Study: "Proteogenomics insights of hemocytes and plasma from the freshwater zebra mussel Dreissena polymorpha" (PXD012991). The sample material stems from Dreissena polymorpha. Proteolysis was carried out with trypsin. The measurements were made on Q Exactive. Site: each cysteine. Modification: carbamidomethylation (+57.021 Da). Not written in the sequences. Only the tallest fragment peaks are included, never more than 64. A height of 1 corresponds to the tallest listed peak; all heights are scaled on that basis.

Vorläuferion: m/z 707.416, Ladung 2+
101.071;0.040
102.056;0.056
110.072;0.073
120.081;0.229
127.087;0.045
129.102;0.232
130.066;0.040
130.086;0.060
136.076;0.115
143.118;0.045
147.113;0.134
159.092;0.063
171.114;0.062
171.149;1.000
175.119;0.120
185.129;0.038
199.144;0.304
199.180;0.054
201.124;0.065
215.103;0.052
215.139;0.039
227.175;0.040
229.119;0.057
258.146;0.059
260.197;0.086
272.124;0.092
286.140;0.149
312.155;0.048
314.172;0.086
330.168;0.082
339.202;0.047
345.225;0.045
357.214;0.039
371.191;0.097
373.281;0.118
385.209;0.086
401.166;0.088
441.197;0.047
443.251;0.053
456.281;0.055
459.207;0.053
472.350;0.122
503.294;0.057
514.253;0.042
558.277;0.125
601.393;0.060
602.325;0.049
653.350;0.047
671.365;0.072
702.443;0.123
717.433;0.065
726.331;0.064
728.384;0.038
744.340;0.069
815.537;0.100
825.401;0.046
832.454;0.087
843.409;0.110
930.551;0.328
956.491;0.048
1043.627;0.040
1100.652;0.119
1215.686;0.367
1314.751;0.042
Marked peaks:
171.15 → a2
1215.69 → y11
930.55 → y8
199.14 → b2
129.10 → y1-H2O
286.14 → int(DGI)
147.11 → y1
702.44 → y6
472.35 → y4
1100.65 → y10
373.28 → y3
371.19 → b4
272.12 → int(VDG)
401.17 → int(DGID)
314.17 → b3
385.21 → int(VDGI)
260.20 → y2
330.17 → int(DLT)
201.12 → int(ID-CO)
171.11 → int(GI)
601.39 → y5
130.09 → y1-NH3
229.12 → int(ID)
102.06 → immonium E
199.18 → int(LL-CO)
459.21 → int(DLTE)
443.25 → int(IDLT)
215.10 → int(VD)
312.16 → int(DLT-H2O)
143.12 → int(GI-CO)
1314.75 → y12
227.18 → int(LL)
1043.63 → y9
215.14 → int(LT)
Putative IDs:
1. VVDGIDLTEVLLK [high, 99%]
PTMs: none
Chemical formula: C64H112N14O21
Calculated mass: 1412.8126 Da
Intensity explained: 68%
Backbone bonds with an ion: 11 of 12
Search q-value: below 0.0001
Source protein: N-acetylgalactosamine-6-sulfatase (DPMN_176432, A0A9D4E895)
Location: 327-339
Residues whose order the peaks leave open: D6-L7